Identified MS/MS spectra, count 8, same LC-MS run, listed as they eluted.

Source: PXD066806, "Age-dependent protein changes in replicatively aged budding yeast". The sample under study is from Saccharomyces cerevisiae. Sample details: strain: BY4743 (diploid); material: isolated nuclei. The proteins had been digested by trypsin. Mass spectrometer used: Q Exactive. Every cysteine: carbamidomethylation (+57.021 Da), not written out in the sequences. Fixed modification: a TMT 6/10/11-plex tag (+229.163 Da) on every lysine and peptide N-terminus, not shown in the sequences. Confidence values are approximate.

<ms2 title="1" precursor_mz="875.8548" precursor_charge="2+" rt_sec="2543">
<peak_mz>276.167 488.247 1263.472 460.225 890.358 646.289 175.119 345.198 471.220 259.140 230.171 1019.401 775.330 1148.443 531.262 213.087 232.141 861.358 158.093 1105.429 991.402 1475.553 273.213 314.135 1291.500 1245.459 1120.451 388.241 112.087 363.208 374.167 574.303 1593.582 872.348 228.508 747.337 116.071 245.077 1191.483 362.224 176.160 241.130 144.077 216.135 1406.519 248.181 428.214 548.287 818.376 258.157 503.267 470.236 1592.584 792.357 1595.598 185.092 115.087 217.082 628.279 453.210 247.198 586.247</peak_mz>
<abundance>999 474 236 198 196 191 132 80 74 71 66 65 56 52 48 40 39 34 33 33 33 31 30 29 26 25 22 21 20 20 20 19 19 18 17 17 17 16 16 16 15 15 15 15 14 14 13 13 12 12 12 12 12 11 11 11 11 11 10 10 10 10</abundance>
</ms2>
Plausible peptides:
1. DDADEDEEDPDTR | 99%
Intensity explained: 90% | Backbone bonds with an ion: 11 of 12 | From protein: V-type proton ATPase subunit B (VMA2, P16140)
Peak assignments: 175.119 -> y1, 276.167 -> y2, 488.247 -> y4, 861.358 -> y7, 1105.429 -> y9, 1291.500 -> y11, 1406.519 -> y12, 345.198 -> b1, 460.225 -> b2, 531.262 -> b3, 646.289 -> b4, 775.330 -> b5, 890.358 -> b6, 1019.401 -> b7, 1148.443 -> b8, 1263.472 -> b9, 1475.553 -> b11, 158.093 -> y1-NH3, 258.157 -> y2-H2O, 259.140 -> y2-NH3, 374.167 -> y3-NH3, 470.236 -> y4-H2O, 471.220 -> y4-NH3, 586.247 -> y5-NH3, 628.279 -> b4-H2O, 872.348 -> b6-H2O, 1245.459 -> b9-H2O, 503.267 -> a3, 747.337 -> a5, 991.402 -> a7, 1120.451 -> a8, 185.092 -> int DP-CO, 213.087 -> int DP, 217.082 -> int DT, 245.077 -> int DE, 314.135 -> int PDT, 112.087 -> imm R-NH3, 230.171 -> intact tag

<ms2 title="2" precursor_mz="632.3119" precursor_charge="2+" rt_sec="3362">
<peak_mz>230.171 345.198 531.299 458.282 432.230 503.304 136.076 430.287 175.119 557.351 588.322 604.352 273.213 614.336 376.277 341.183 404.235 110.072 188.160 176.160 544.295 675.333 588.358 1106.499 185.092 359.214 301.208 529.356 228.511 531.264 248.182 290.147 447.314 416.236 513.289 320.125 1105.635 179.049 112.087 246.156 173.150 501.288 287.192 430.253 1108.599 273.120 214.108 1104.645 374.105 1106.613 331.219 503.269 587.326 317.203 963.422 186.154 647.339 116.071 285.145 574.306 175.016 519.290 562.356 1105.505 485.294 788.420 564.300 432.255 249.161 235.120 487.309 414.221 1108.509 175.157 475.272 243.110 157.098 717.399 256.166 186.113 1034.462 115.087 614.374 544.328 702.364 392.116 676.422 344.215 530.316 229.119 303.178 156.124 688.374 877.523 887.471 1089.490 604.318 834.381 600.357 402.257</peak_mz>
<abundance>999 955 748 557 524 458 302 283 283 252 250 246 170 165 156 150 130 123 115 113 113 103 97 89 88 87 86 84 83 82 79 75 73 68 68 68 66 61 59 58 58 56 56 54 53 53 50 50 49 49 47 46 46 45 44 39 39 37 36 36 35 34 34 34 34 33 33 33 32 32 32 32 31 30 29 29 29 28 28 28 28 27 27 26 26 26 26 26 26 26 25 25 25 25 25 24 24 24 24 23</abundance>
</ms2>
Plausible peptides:
1. AENMIGEDR | 90%
Intensity explained: 20% | Backbone bonds with an ion: 7 of 8 | From protein: Stress protein DDR48 (DDR48, P18899)
Peak assignments: 175.119 -> y1, 290.147 -> y2, 834.381 -> y7, 963.422 -> y8, 301.208 -> b1, 430.253 -> b2, 544.295 -> b3, 675.333 -> b4, 788.420 -> b5, 273.120 -> y2-NH3, 273.213 -> a1, 402.257 -> a2, 647.339 -> a4, 112.087 -> imm R-NH3, 230.171 -> intact tag

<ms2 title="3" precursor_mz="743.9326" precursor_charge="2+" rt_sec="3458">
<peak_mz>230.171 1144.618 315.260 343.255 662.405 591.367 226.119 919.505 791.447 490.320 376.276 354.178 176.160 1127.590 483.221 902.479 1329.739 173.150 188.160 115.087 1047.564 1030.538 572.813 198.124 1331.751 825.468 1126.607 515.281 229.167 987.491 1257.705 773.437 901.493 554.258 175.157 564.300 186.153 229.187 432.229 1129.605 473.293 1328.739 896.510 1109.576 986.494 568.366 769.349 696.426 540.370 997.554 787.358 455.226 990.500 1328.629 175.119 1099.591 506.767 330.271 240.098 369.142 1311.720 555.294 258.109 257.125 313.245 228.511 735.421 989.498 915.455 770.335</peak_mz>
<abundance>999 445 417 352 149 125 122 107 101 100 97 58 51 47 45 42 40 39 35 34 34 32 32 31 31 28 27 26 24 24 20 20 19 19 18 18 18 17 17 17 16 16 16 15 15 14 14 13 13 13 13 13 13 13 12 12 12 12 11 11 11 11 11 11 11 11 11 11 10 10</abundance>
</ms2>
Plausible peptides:
1. IPQQEATNK | 99%
Intensity explained: 85% | Backbone bonds with an ion: 8 of 8 | From protein: ATP-dependent 6-phosphofructokinase subunit alpha (PFK1, P16861)
Peak assignments: 376.276 -> y1, 490.320 -> y2, 591.367 -> y3, 662.405 -> y4, 791.447 -> y5, 919.505 -> y6, 1047.564 -> y7, 1144.618 -> y8, 572.813 -> y8++, 343.255 -> b1, 568.366 -> b3, 696.426 -> b4, 825.468 -> b5, 896.510 -> b6, 997.554 -> b7, 473.293 -> y2-NH3, 773.437 -> y5-H2O, 901.493 -> y6-H2O, 902.479 -> y6-NH3, 1030.538 -> y7-NH3, 515.281 -> y7-H2O++, 1126.607 -> y8-H2O, 1127.590 -> y8-NH3, 564.300 -> y8-NH3++, 315.260 -> a1, 540.370 -> a3, 735.421 -> precursor-NH3++, 198.124 -> int PQ-CO, 226.119 -> int PQ, 240.098 -> int QE-H2O, 257.125 -> int QQ, 258.109 -> int QE, 354.178 -> int PQQ, 483.221 -> int PQQE, 554.258 -> int PQQEA, 230.171 -> intact tag

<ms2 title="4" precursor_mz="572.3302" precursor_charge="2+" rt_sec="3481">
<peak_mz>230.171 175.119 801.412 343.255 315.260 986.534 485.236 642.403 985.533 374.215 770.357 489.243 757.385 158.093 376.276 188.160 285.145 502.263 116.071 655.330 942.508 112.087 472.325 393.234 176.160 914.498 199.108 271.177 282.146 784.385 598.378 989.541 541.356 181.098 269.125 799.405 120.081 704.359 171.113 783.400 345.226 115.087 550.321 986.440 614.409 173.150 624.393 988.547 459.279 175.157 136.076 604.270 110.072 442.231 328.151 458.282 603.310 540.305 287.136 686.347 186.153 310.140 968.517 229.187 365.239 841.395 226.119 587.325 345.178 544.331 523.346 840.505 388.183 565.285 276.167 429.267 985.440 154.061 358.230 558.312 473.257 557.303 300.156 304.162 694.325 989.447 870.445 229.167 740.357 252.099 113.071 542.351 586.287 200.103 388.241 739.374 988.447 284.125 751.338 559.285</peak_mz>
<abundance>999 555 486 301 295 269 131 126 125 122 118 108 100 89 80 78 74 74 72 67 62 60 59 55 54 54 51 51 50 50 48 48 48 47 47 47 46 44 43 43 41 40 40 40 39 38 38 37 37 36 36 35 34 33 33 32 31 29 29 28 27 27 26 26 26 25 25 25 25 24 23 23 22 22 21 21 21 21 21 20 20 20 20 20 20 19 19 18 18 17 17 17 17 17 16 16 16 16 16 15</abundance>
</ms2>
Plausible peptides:
1. LPTTPTER | 99%
Intensity explained: 54% | Backbone bonds with an ion: 6 of 7 | From protein: Glucokinase-1 (GLK1, P17709)
Peak assignments: 175.119 -> y1, 304.162 -> y2, 502.263 -> y4, 603.310 -> y5, 704.359 -> y6, 801.412 -> y7, 343.255 -> b1, 541.356 -> b3, 642.403 -> b4, 840.505 -> b6, 158.093 -> y1-NH3, 287.136 -> y2-NH3, 388.183 -> y3-NH3, 485.236 -> y4-NH3, 586.287 -> y5-NH3, 686.347 -> y6-H2O, 783.400 -> y7-H2O, 784.385 -> y7-NH3, 523.346 -> b3-H2O, 624.393 -> b4-H2O, 315.260 -> a1, 614.409 -> a4, 282.146 -> int PTT-H2O, 300.156 -> int PTT, 310.140 -> int PTE-H2O, 328.151 -> int PTE, 112.087 -> imm R-NH3, 230.171 -> intact tag

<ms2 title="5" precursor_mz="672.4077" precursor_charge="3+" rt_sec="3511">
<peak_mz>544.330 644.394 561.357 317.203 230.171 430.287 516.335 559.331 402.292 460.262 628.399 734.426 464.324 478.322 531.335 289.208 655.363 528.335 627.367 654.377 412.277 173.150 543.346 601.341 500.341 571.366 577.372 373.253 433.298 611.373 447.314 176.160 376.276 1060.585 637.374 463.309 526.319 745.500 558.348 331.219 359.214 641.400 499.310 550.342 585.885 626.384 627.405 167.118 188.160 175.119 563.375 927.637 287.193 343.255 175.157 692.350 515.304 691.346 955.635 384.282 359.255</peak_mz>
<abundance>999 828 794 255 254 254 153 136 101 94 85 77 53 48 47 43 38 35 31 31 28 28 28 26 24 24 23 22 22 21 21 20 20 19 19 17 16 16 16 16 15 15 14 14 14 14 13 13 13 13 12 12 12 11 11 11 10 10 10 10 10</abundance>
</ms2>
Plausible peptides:
1. TGKPLPTQPSSSK | 90%
Intensity explained: 12% | Backbone bonds with an ion: 9 of 12 | From protein: Vacuolar protein sorting-associated protein 1 (VPS1, P21576)
Peak assignments: 376.276 -> y1, 463.309 -> y2, 550.342 -> y3, 637.374 -> y4, 734.426 -> y5, 1060.585 -> y8, 331.219 -> b1, 745.500 -> b3, 373.253 -> b3++, 955.635 -> b5, 478.322 -> b5++, 577.372 -> b7++, 641.400 -> b8++, 927.637 -> a5, 230.171 -> intact tag

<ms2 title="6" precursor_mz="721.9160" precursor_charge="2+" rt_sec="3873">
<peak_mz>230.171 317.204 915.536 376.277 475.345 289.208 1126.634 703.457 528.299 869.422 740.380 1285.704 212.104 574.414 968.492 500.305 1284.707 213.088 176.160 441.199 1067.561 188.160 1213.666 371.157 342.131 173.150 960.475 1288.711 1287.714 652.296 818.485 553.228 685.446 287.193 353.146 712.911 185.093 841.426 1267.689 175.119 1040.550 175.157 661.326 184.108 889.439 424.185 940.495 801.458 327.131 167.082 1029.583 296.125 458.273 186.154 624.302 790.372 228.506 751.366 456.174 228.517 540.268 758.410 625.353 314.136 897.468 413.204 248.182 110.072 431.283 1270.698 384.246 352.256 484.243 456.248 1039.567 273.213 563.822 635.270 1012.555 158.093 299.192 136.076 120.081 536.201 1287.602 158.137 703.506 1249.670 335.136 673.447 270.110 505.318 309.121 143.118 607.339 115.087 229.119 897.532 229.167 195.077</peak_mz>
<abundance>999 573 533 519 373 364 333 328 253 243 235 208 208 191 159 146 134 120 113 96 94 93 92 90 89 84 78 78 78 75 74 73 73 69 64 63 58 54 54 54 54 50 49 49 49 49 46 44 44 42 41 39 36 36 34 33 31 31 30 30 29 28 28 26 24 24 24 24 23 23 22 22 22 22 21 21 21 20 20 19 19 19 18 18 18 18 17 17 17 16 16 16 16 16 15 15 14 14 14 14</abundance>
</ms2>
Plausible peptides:
1. SPNPDEVVK | 99%
Intensity explained: 74% | Backbone bonds with an ion: 8 of 8 | From protein: UTP--glucose-1-phosphate uridylyltransferase (UGP1, P32861)
Peak assignments: 376.277 -> y1, 475.345 -> y2, 574.414 -> y3, 703.457 -> y4, 818.485 -> y5, 915.536 -> y6, 458.273 -> y6++, 1029.583 -> y7, 1126.634 -> y8, 563.822 -> y8++, 317.204 -> b1, 528.299 -> b3, 625.353 -> b4, 740.380 -> b5, 869.422 -> b6, 968.492 -> b7, 1067.561 -> b8, 685.446 -> y4-H2O, 801.458 -> y5-NH3, 897.532 -> y6-H2O, 1012.555 -> y7-NH3, 607.339 -> b4-H2O, 289.208 -> a1, 500.305 -> a3, 841.426 -> a6, 940.495 -> a7, 1039.567 -> a8, 712.911 -> precursor-H2O++, 184.108 -> int PN-CO, 185.093 -> int PD-CO, 212.104 -> int PN, 213.088 -> int PD, 229.119 -> int EV, 327.131 -> int NPD, 342.131 -> int PDE, 424.185 -> int PNPD, 441.199 -> int PDEV, 456.174 -> int NPDE, 540.268 -> int PDEVV, 553.228 -> int PNPDE, 652.296 -> int PNPDEV, 230.171 -> intact tag

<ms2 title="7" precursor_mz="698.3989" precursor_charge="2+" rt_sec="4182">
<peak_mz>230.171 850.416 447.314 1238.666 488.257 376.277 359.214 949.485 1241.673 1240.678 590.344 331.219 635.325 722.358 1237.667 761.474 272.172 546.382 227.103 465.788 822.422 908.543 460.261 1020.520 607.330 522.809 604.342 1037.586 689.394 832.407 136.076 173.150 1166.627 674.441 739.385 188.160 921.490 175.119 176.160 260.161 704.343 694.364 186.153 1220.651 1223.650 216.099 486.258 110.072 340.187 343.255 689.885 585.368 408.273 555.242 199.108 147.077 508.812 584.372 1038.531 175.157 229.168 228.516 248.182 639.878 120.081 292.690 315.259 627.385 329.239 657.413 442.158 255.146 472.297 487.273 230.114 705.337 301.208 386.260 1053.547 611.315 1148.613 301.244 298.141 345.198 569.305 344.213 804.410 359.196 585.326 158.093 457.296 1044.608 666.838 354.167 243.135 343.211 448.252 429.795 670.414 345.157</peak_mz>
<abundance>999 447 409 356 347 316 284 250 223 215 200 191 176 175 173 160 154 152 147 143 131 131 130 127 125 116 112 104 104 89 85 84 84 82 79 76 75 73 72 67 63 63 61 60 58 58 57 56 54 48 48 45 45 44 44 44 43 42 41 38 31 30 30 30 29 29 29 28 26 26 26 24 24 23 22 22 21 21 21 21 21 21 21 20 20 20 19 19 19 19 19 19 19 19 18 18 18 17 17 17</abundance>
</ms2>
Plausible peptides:
1. EEFSQVAK | 99%
Intensity explained: 56% | Backbone bonds with an ion: 7 of 7 | From protein: Serine hydroxymethyltransferase, mitochondrial (SHM1, P37292)
Peak assignments: 376.277 -> y1, 447.314 -> y2, 546.382 -> y3, 674.441 -> y4, 761.474 -> y5, 908.543 -> y6, 1037.586 -> y7, 359.214 -> b1, 488.257 -> b2, 635.325 -> b3, 722.358 -> b4, 850.416 -> b5, 949.485 -> b6, 1020.520 -> b7, 657.413 -> y4-NH3, 704.343 -> b4-H2O, 832.407 -> b5-H2O, 331.219 -> a1, 460.261 -> a2, 607.330 -> a3, 694.364 -> a4, 822.422 -> a5, 921.490 -> a6, 689.394 -> precursor-H2O++, 689.885 -> precursor-NH3++, 216.099 -> int SQ, 120.081 -> imm F, 230.171 -> intact tag

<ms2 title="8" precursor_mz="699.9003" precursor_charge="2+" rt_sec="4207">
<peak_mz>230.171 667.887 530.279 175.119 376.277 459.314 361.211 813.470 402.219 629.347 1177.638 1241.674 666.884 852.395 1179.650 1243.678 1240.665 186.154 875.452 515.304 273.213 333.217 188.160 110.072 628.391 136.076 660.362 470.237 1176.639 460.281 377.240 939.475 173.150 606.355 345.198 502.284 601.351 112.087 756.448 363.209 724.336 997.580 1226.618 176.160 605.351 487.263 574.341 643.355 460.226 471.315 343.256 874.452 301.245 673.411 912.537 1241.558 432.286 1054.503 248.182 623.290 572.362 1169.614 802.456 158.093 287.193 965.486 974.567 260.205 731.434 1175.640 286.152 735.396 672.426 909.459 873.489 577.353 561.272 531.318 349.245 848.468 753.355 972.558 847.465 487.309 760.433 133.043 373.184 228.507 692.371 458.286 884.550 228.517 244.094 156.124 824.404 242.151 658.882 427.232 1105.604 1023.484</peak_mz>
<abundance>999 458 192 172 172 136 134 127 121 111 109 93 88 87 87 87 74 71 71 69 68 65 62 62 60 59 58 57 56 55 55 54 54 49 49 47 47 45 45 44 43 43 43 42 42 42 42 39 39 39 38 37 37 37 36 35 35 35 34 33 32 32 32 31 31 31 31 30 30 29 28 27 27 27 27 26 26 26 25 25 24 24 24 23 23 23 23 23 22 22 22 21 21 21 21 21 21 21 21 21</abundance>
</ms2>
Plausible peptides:
1. GDIIQGVPSQR | 90%
Intensity explained: 31% | Backbone bonds with an ion: 8 of 10 | From protein: Anthranilate synthase component 1 (TRP2, P00899)
Peak assignments: 175.119 -> y1, 487.263 -> y4, 643.355 -> y6, 997.580 -> y9, 287.193 -> b1, 402.219 -> b2, 515.304 -> b3, 628.391 -> b4, 756.448 -> b5, 813.470 -> b6, 912.537 -> b7, 158.093 -> y1-NH3, 286.152 -> y2-NH3, 373.184 -> y3-NH3, 470.237 -> y4-NH3, 487.309 -> a3, 112.087 -> imm R-NH3, 230.171 -> intact tag